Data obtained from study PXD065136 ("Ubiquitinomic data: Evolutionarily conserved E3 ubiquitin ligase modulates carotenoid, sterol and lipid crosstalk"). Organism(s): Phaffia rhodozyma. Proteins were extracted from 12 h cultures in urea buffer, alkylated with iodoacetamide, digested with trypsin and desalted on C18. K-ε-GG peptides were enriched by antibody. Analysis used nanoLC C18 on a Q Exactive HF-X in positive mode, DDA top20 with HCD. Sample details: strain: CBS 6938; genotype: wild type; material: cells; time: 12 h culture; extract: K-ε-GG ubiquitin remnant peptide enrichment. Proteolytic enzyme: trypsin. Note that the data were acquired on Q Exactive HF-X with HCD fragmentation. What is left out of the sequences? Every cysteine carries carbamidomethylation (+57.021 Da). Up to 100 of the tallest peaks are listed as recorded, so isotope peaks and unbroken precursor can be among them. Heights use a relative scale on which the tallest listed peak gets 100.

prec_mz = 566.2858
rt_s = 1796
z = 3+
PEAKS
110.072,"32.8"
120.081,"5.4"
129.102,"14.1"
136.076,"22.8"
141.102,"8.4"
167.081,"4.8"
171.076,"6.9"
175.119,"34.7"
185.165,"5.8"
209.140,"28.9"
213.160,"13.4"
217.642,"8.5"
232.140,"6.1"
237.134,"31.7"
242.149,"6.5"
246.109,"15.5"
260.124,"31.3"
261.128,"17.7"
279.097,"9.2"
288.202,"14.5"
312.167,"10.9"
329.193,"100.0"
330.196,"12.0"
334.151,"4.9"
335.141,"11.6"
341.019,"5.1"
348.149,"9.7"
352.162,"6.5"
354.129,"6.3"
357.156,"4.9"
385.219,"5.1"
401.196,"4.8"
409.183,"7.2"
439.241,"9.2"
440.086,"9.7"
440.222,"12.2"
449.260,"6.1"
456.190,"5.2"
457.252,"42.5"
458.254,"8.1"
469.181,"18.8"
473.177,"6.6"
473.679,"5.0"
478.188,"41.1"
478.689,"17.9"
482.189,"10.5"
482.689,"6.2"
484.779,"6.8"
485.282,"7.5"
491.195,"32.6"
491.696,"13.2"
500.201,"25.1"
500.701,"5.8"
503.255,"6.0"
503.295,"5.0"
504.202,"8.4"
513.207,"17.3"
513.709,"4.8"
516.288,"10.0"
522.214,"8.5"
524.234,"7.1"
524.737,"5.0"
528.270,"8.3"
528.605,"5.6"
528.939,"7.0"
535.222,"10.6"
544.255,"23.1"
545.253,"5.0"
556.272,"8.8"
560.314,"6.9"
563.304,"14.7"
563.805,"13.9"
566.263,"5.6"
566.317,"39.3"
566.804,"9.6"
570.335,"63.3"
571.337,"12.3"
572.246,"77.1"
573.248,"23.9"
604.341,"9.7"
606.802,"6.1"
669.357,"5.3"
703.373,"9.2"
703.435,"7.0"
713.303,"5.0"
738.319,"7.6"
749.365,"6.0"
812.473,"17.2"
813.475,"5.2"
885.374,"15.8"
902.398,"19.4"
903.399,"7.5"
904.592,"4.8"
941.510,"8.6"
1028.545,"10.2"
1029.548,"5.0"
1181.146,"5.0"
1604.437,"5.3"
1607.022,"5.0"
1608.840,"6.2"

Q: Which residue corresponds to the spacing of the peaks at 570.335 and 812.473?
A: The gap amounts to 242.138; the matching residue is lysine (K) with a diglycine remnant of ubiquitin at residue mass 242.138.

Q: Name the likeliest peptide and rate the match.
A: HVDGYPSEK(gg)IQPGR (99%)

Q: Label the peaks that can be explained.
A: [(329.193, "y3"), (572.246, "b5"), (570.335, "y5"), (457.252, "y4"), (175.119, "y1"), (110.072, "immonium H"), (237.134, "b2"), (209.140, "a2"), (573.248, "b5 isotope"), (544.255, "a5"), (136.076, "immonium Y"), (812.473, "y6"), (885.374, "b8"), (563.304, "y9(2+)"), (563.805, "y9(2+) isotope"), (571.337, "y5 isotope"), (440.222, "y4-NH3"), (330.196, "y3 isotope"), (312.167, "y3-NH3"), (1028.545, "y8"), (439.241, "y4-H2O"), (556.272, "internal-PSEK(gg)"), (941.510, "y7"), (458.254, "y4 isotope"), (738.319, "b7-H2O"), (409.183, "b4"), (352.162, "b3"), (242.149, "internal-IQ"), (232.140, "y2"), (669.357, "internal-PSEK(gg)I"), (813.475, "y6 isotope"), (545.253, "a5 isotope"), (1029.548, "y8 isotope"), (334.151, "b3-H2O")]

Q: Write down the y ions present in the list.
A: y1, y2, y3, y4, y5, y6, y7, y8 and y9.